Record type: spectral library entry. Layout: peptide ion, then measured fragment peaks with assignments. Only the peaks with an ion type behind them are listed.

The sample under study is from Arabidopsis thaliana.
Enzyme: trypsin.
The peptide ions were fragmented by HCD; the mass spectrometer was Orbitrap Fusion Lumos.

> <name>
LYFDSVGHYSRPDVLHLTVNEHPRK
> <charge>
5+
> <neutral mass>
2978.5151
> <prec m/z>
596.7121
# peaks
249.160|100.0 <a(2)>
269.167|6.9 <y(4)++>
277.156|23.8 <b(2)>
332.125|7.3 <int(FDS-H2O)>
350.135|11.3 <int(FDS)>
400.268|23.3 <y(3)>
490.768|8.0 <y(8)++>
537.327|15.8 <y(4)>
547.308|8.8 <y(9)++>
615.841|9.1 <y(10)++>
666.367|9.1 <y(5)>
687.706|11.7 <y(17)+++>
733.388|15.4 <y(18)+++>
752.400|49.1 <y(19)+++>
780.413|30.9 <y(6)>
785.422|10.4 <y(20)+++>
814.432|34.1 <y(21)+++>
852.776|42.7 <y(22)+++>
879.482|20.0 <y(7)>
901.798|10.0 <y(23)+++>
980.528|30.8 <y(8)>
1093.611|12.9 <y(9)>
Assignment confidence: firm

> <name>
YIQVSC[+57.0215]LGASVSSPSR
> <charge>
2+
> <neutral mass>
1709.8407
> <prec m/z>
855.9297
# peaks
175.119|7.1 <y(1)>
200.139|14.3 <int(QV-CO)>
228.134|9.2 <int(QV)>
242.150|8.3 <int(IQ)>
249.160|48.4 <a(2)>
277.155|20.8 <b(2)>
297.157|5.7 <int(QVS-H2O)>
315.167|5.0 <int(QVS)>
341.219|2.7 <int(IQV)>
342.178|8.2 <y(3)-NH3>
359.204|14.6 <y(3)>
371.193|5.9 <int(VSSP)>
405.214|46.2 <b(3)>
429.209|2.7 <y(4)-NH3>
446.237|9.5 <y(4)>
504.284|5.9 <b(4)>
533.269|17.0 <y(5)>
632.337|8.1 <y(6)>
708.852|9.7 <y(14)-H2O++>
719.369|23.8 <y(7)>
790.408|13.7 <y(8)>
829.416|3.0 <y(9)-H2O>
830.405|2.8 <y(9)-NH3>
847.429|67.5 <y(9)>
960.512|27.6 <y(10)>
1120.543|34.0 <y(11)>
1189.561|7.0 <y(12)-H2O>
1207.574|100.0 <y(12)>
1288.627|3.0 <y(13)-H2O>
1306.642|46.7 <y(13)>
1416.682|2.6 <y(14)-H2O>
1417.674|8.6 <y(14)-NH3>
1434.702|17.0 <y(14)>
Assignment confidence: firm

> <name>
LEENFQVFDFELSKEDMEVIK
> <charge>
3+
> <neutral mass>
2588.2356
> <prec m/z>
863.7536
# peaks
215.139|100.0 <a(2)>
243.134|71.1 <b(2)>
260.196|26.7 <y(2)>
372.175|14.9 <b(3)>
390.178|16.1 <int(NFQ)>
633.283|14.5 <b(5)>
734.372|28.2 <y(6)>
865.420|35.9 <y(14)++>
914.957|15.7 <y(15)++>
915.456|33.7 <y(15)++ iso1>
970.472|20.4 <y(16)-NH3++>
991.510|18.8 <y(8)>
1052.518|16.3 <y(17)++>
1078.540|33.8 <y(9)>
1320.669|18.6 <y(11)>
1467.736|20.3 <y(12)>
1582.754|13.5 <y(13)>
1583.754|21.1 <y(13) iso1>
1729.830|22.2 <y(14)>
Assignment confidence: firm

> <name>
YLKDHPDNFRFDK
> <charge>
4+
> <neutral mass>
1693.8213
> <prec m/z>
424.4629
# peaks
147.113|54.3 <y(1)>
213.087|16.7 <int(PD)>
225.098|23.5 <int(DH-CO)>
249.160|74.0 <a(2)>
253.094|76.7 <int(DH)>
346.839|50.3 <y(8)+++>
381.189|29.8 <int(KDH)>
413.714|26.4 <y(6)++>
471.228|25.1 <y(7)++>
473.566|40.1 <y(11)+++>
494.272|19.1 <int(LKDH)>
510.752|13.3 <y(8)-H2O++>
511.255|44.0 <y(12)+++>
519.754|100.0 <y(8)++>
547.298|13.7 <y(4)-H2O>
548.289|21.3 <y(4)-NH3>
588.283|41.9 <y(9)++>
629.338|17.4 <a(5)>
636.792|38.8 <y(10)-H2O++>
645.798|55.0 <y(10)++>
657.332|15.1 <b(5)>
709.846|24.4 <y(11)++>
710.354|38.4 <y(11)++ iso1>
712.373|13.4 <y(5)>
826.420|28.3 <y(6)>
941.446|29.1 <y(7)>
1038.498|56.9 <y(8)>
Assignment confidence: firm

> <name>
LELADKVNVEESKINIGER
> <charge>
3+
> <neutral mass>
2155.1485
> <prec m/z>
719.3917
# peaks
175.119|39.1 <y(1)>
214.119|12.4 <int(VN)>
215.139|84.9 <a(2)>
243.134|100.0 <b(2)>
287.136|54.0 <y(2)-NH3>
356.219|19.3 <b(3)>
361.183|20.1 <y(3)>
474.264|16.7 <y(4)>
588.312|55.3 <y(5)>
638.686|20.2 <y(17)+++>
639.019|26.8 <y(17)+++ iso1>
681.701|14.1 <y(18)+++>
694.369|18.7 <y(12)++>
701.397|73.7 <y(6)>
743.904|13.7 <y(13)++>
744.406|16.6 <y(13)++ iso1>
807.951|19.3 <y(14)++>
829.487|19.7 <y(7)>
865.462|25.3 <y(15)++>
900.986|29.9 <y(16)++>
916.523|39.1 <y(8)>
957.508|52.6 <y(17)++>
982.511|33.1 <b(18)-H2O++>
1022.038|12.4 <y(18)++>
1045.569|31.1 <y(9)>
1174.617|47.7 <y(10)>
1387.733|33.3 <y(12)>
Assignment confidence: firm